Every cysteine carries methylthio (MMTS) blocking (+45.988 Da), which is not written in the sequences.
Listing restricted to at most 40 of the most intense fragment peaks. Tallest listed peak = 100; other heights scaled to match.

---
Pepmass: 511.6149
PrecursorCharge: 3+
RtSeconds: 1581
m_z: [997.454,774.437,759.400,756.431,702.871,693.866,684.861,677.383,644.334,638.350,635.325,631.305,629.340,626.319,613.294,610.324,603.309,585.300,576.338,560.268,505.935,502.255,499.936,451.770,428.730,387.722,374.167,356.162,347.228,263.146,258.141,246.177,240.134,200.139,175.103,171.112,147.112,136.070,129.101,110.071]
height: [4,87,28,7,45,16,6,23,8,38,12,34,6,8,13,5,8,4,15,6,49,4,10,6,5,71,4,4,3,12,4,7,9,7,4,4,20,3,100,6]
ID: KEGTGSAKPTAGTTVK
Match probability: 99%
Backbone bonds with an ion: 10 of 15
Order taken from the database: G3-S6, A11-T13
Identified fragments:
y1-H2O 129.10
y1 147.11
internal AK 200.14
b2-H2O 240.13
y3 347.23
y8(2+) 387.72
b9(2+) 428.73
y9(2+) 451.77
precursor-NH3(3+) 505.94
b6 560.27
y6 576.34
b13-NH3(2+) 585.30
a7 603.31
b7-H2O 613.29
y14-H2O(2+) 629.34
b7 631.31
b14-H2O(2+) 635.33
y14(2+) 638.35
b14(2+) 644.33
y7 677.38
b15-H2O(2+) 684.86
b15(2+) 693.87
y15(2+) 702.87
y8-H2O 756.43
b8 759.40
y8 774.44

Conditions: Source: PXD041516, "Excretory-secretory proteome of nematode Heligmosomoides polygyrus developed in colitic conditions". Species: Heligmosomoides polygyrus bakeri. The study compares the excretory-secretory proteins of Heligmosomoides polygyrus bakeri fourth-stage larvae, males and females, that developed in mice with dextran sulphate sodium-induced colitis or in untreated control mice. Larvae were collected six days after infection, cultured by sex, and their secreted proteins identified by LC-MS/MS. Sample conditions: material: excretory-secretory products; time: L4 stage (6 days post infection). Cleavage enzyme: trypsin. The experiment used LTQ Orbitrap Elite as its mass spectrometer.